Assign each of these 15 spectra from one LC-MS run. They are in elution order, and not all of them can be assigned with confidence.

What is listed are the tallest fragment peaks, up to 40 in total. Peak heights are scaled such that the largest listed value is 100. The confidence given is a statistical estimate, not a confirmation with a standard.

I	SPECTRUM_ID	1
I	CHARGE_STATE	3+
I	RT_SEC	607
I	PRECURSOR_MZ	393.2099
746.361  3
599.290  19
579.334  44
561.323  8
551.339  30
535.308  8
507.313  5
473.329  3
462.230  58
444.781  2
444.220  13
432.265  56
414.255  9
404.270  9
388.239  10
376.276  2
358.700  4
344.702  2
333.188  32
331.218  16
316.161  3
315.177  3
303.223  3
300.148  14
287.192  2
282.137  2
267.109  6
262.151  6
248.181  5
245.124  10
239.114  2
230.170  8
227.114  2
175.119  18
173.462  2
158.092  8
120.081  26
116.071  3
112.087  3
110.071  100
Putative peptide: [+229.1629]-TTFHEASR - very strong
Theoretical neutral mass: 1176.6090 Da
Peak assignments:
- imm(H), 110.071
- y4, 462.230
- b2, 432.265
- b3, 579.334
- y3, 333.188
- a3, 551.339
- imm(F), 120.081
- y5, 599.290
- y1, 175.119
- b1, 331.218
- y5++, 300.148
- y4-H2O, 444.220
- y2-NH3, 245.124
- b2-H2O, 414.255
- a2, 404.270
- y1-NH3, 158.092
- cleaved tag, 230.170
- b3-H2O, 561.323
- internal HE, 267.109
- y2, 262.151
- b4++, 358.700
- imm(R-NH3), 112.087
- y3-NH3, 316.161
- a1, 303.223
- y3-H2O, 315.177
- y6, 746.361
- internal HE-CO, 239.114

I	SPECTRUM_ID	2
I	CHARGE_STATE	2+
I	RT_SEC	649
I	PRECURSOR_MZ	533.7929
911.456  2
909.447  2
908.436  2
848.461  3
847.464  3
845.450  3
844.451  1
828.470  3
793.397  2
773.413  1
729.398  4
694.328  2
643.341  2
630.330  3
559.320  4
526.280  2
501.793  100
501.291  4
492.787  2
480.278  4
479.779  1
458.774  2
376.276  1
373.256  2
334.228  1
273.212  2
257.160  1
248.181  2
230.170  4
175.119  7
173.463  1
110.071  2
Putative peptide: [+229.1629]-STM[+15.9949]EVVR - strong
Theoretical neutral mass: 1065.5691 Da
Peak assignments:
- parent-CH4SO++, 501.793
- y1, 175.119
- b3-CH4SO, 501.291
- b5-CH4SO, 729.398
- cleaved tag, 230.170
- b4-CH4SO, 630.330
- b6-CH4SO, 828.470
- b4, 694.328
- b5, 793.397
- y3, 373.256
- y2-NH3, 257.160

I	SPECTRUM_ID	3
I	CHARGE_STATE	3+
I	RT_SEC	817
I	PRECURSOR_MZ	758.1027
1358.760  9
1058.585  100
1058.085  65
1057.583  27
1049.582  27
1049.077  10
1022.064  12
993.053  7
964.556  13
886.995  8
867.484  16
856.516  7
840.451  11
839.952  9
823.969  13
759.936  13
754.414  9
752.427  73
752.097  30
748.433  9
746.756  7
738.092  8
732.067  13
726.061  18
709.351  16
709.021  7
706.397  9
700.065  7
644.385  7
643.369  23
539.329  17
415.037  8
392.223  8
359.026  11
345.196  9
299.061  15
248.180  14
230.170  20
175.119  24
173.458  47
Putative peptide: [+229.1629]-DSEK[+229.1629]NK[+229.1629]EQSPPGLR - very strong
Theoretical neutral mass: 2271.2791 Da
Peak assignments:
- parent-NH3+++, 752.427
- parent-H2O+++, 752.097
- b13++, 1049.582
- y1, 175.119
- y13+++, 643.369
- cleaved tag, 230.170
- y5, 539.329
- b9++, 867.484
- b7++, 759.936
- b8++, 823.969
- b11++, 964.556
- y7, 754.414
- b1, 345.196
- b12++, 993.053
- y11++, 856.516

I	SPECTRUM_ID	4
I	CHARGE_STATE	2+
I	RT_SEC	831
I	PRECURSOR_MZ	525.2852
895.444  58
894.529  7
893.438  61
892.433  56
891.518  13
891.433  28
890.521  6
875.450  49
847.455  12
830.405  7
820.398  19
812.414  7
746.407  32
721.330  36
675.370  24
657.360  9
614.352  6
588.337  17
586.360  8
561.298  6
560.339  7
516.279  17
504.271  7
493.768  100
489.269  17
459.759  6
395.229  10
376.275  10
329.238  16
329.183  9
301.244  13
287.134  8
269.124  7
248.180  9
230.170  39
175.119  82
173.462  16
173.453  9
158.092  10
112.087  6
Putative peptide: [+229.1629]-VC[+57.0215]VSAER - very strong
Theoretical neutral mass: 1048.5538 Da
Peak assignments:
- y1, 175.119
- b6, 875.450
- cleaved tag, 230.170
- y6, 721.330
- b5, 746.407
- b4, 675.370
- b2, 489.269
- parent-H2O++, 516.279
- b3, 588.337
- b1, 329.238
- a1, 301.244
- a6, 847.455
- y1-NH3, 158.092
- b4-H2O, 657.360
- y2-NH3, 287.134
- a3, 560.339
- imm(R-NH3), 112.087
- y5, 561.298

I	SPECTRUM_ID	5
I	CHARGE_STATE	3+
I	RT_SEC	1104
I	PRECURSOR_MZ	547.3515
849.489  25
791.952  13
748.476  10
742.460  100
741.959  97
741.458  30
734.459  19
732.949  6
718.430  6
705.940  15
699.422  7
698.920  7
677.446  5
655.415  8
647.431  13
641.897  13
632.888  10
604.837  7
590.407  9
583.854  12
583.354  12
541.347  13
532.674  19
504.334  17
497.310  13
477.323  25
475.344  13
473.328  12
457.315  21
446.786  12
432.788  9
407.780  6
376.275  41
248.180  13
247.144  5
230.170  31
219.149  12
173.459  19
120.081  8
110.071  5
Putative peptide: [+229.1629]-TK[+229.1629]GFTTAVK[+229.1629] - very strong
Theoretical neutral mass: 1639.0277 Da
Peak assignments:
- y1, 376.275
- cleaved tag, 230.170
- parent-H2O+++, 541.347
- b5++, 497.310
- y4, 647.431
- y2, 475.344
- b4++, 446.786
- b7++ M+1, 583.854
- b7++, 583.354
- b8++, 632.888
- y5, 748.476
- imm(F), 120.081
- y8++, 655.415

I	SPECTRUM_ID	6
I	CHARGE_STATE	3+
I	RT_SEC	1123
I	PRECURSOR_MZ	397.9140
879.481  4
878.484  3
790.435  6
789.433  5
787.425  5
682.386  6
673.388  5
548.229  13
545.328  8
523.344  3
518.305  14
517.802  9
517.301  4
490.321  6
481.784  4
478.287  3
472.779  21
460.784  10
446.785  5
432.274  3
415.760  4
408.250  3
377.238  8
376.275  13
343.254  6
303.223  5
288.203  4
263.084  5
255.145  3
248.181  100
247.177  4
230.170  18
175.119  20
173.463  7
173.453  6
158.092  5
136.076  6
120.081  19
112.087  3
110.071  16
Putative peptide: [+229.1629]-FLPDGGK[+229.1629] - weak / [+229.1629]-LFQRELR selected as M+1 - very weak
Peak assignments, taking the likeliest candidate:
- imm(F), 120.081
- cleaved tag, 230.170
- y1, 376.275
- b1, 377.238
- b2, 490.321
- y6++, 408.250

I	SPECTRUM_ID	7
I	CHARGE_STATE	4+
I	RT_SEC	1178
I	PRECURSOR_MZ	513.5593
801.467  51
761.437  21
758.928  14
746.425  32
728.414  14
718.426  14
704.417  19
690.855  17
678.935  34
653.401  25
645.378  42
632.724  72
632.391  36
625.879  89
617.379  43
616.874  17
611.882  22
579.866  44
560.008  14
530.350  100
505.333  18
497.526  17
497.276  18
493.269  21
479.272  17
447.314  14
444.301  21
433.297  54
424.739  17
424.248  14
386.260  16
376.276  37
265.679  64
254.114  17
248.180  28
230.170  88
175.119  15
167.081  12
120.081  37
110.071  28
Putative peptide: [+229.1629]-TISNTFK[+229.1629]PSSPGK[+229.1629] - very strong
Theoretical neutral mass: 2050.2031 Da
Peak assignments:
- y3, 530.350
- b7++, 625.879
- cleaved tag, 230.170
- y3++, 265.679
- y2, 433.297
- y6, 801.467
- y7++, 579.866
- y4, 617.379
- b4, 645.378
- y1, 376.276
- imm(F), 120.081
- b5, 746.425
- y8++, 653.401
- b2, 444.301
- b10++, 761.437
- y5, 704.417
- internal FK[+229.1629], 505.333
- b7-H2O++, 616.874
- a5, 718.426
- b5-H2O, 728.414

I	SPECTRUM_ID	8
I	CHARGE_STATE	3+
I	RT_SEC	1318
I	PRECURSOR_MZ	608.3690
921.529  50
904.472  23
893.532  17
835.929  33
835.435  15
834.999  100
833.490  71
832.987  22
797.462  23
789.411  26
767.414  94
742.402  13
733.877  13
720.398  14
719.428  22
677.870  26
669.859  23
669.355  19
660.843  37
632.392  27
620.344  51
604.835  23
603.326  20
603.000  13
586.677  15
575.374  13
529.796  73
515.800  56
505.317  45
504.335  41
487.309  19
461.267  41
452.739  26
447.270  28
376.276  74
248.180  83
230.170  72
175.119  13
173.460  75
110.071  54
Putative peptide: [+229.1629]-EFVQK[+229.1629]VEEK[+229.1629] - strong
Theoretical neutral mass: 1822.0809 Da
Peak assignments:
- y1, 376.276
- cleaved tag, 230.170
- y2, 505.317
- y2-H2O, 487.309

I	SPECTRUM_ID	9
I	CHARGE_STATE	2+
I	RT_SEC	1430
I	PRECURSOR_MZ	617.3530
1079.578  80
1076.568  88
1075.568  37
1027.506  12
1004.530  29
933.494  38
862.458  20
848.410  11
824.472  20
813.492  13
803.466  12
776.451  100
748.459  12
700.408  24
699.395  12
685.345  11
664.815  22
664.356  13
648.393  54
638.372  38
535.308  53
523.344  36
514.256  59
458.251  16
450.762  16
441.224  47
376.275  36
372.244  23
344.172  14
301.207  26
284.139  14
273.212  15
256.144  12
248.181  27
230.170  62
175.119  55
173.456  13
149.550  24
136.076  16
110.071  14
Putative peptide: [+229.1629]-AAYIQPWR - very strong
Theoretical neutral mass: 1232.6869 Da
Peak assignments:
- b5, 776.451
- cleaved tag, 230.170
- y1, 175.119
- b4, 648.393
- b3, 535.308
- y3-NH3, 441.224
- y7, 933.494
- b1, 301.207
- b2, 372.244
- y6, 862.458
- imm(Y), 136.076
- y3, 458.251
- a1, 273.212
- y2-NH3, 344.172
- a5, 748.459
- y5, 699.395

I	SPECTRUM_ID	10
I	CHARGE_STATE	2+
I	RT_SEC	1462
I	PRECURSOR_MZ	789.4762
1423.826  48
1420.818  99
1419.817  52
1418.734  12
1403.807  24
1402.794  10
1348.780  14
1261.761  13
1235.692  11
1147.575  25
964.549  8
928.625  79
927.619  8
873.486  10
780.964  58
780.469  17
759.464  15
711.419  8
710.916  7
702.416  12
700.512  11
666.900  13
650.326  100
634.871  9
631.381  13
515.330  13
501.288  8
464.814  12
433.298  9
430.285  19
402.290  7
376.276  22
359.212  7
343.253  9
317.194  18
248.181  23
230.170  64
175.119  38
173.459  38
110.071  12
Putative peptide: [+229.1629]-LK[+229.1629]IDFGEAAR - very strong
Theoretical neutral mass: 1576.9343 Da
Peak assignments:
- y6, 650.326
- b4, 928.625
- cleaved tag, 230.170
- parent-NH3++, 780.964
- y1, 175.119
- y3, 317.194
- parent-H2O++, 780.469
- b8++, 666.900
- b7, 1261.761
- b7++, 631.381
- b9++, 702.416
- y9, 1235.692
- b2, 700.512
- b1, 343.253

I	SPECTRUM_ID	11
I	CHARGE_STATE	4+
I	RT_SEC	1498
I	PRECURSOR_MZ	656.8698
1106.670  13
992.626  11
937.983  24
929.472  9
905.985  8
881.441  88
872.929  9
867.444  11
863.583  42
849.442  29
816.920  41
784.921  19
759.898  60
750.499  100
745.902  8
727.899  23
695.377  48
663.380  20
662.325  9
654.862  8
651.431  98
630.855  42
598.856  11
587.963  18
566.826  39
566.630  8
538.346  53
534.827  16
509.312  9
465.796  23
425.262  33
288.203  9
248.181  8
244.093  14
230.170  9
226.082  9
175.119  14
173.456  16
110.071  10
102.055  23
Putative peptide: [+229.1629]-M[+15.9949]K[+229.1629]PVSDQEENELVILHLR - very strong
Theoretical neutral mass: 2623.4409 Da
Peak assignments:
- y6, 750.499
- y5, 651.431
- b11++, 881.441
- b9++, 759.898
- y4, 538.346
- b8++, 695.377
- b7++, 630.855
- y7, 863.583
- b10++, 816.920
- b6++, 566.826
- y3, 425.262
- b12++, 937.983
- imm(E), 102.055
- b4++, 465.796
- y1, 175.119
- internal DQ, 244.093
- y9, 1106.670
- y8, 992.626
- imm(H), 110.071
- b5++, 509.312
- cleaved tag, 230.170
- b12-NH3++, 929.472
- b11-NH3++, 872.929
- y2, 288.203

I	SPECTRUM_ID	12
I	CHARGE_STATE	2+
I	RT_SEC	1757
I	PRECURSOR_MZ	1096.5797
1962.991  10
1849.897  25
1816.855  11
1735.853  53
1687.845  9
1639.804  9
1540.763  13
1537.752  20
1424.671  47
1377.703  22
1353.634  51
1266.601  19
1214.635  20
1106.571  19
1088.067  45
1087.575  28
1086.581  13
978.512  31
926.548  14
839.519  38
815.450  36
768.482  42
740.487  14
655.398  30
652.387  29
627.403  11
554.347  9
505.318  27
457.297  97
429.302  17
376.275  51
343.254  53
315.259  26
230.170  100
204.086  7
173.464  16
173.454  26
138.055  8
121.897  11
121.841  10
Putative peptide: [+229.1629]-LNPTLASC[+57.0215]QYYFEK[+229.1629] - very strong
Theoretical neutral mass: 2191.1389 Da
Peak assignments:
- cleaved tag, 230.170
- b2, 457.297
- b1, 343.254
- y12, 1735.853
- y1, 376.275
- y8, 1353.634
- y9, 1424.671
- parent-NH3++, 1088.067
- b5, 768.482
- b6, 839.519
- y4, 815.450
- y5, 978.512
- b4, 655.398
- y3, 652.387
- parent-H2O++, 1087.575
- y2, 505.318
- a1, 315.259
- y13, 1849.897
- b10, 1377.703
- b9, 1214.635
- y10, 1537.752
- y7, 1266.601
- y6, 1106.571
- a2, 429.302
- b7, 926.548
- a5, 740.487
- b11, 1540.763
- b8, 1086.581
- a4, 627.403
- b3, 554.347
- b12, 1687.845

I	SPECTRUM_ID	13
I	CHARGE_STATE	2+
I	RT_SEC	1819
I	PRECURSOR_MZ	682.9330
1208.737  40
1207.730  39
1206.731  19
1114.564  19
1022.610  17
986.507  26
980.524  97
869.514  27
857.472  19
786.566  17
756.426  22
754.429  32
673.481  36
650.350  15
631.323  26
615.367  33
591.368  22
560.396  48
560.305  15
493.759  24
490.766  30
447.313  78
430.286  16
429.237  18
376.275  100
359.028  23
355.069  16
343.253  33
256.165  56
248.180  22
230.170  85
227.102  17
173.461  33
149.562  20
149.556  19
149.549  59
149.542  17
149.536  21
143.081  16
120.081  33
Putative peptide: [+229.1629]-LQLELYK[+229.1629] - weak
Peak assignments:
- y1, 376.275
- cleaved tag, 230.170
- b1, 343.253
- y6, 1022.610
Further peaks fit a co-eluting peptide: [+229.1629]-VTGQNQEQFLLLAK[+229.1629] [z=3] - b2 430.286, y2 447.313, y3 560.396, b4 615.367, y4 673.481, y5 786.566, b6 857.472, b7 986.507, b8 1114.564

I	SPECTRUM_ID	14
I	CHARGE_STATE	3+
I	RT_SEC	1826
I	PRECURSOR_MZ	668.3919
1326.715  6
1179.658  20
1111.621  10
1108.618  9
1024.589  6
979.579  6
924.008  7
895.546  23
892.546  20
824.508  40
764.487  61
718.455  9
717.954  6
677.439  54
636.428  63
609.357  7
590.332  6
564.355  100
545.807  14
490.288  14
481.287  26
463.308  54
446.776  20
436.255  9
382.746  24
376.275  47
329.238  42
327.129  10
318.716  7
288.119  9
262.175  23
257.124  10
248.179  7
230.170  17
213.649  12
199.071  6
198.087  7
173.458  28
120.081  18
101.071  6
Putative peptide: [+229.1629]-VPPLQQSEAFLTSK[+229.1629] - very strong
Theoretical neutral mass: 2002.1505 Da
Peak assignments:
- y3, 564.355
- b4, 636.428
- b5, 764.487
- y2, 463.308
- y4, 677.439
- y1, 376.275
- b1, 329.238
- y5, 824.508
- y6, 895.546
- b6, 892.546
- b9, 1179.658
- imm(F), 120.081
- cleaved tag, 230.170
- internal QQ, 257.124
- y8, 1111.621
- b8, 1108.618
- internal PPLQ, 436.255
- internal SEA, 288.119
- b10, 1326.715
- y7, 1024.589
- b7, 979.579
- imm(Q), 101.071

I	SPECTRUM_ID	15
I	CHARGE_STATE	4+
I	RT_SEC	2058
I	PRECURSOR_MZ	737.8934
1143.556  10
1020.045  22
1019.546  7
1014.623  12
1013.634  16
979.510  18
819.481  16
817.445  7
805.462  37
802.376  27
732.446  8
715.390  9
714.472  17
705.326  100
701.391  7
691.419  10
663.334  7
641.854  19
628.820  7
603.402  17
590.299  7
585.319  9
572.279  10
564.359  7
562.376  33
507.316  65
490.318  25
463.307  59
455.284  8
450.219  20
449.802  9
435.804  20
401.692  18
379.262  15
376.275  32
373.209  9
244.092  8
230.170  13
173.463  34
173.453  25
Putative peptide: [+229.1629]-SGSEDPPPFLSVTGLTETVNEVSK[+229.1629] - strong
Theoretical neutral mass: 2947.5432 Da
Peak assignments:
- b5, 705.326
- y2, 463.307
- y5, 805.462
- y3, 562.376
- y1, 376.275
- b6, 802.376
- cleaved tag, 230.170
- y4, 691.419
- b9, 1143.556
- internal TGLT, 373.209
- internal NE, 244.092
- b4, 590.299

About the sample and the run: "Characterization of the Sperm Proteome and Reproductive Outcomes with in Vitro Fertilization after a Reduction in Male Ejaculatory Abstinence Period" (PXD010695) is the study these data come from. The sample is from Homo sapiens. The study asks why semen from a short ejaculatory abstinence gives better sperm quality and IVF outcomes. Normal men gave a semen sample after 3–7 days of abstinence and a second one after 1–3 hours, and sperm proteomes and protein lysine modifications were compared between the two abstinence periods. Sperm proteins digested with trypsin; label-free LC-MS/MS proteomics and analysis of lysine modifications (trimethyl, butyryl, propionyl, malonyl). Sample details: material: sperm from semen; clinical group: normal. Digestion: trypsin. The peptide ions were fragmented by HCD; the mass spectrometer was Orbitrap Fusion.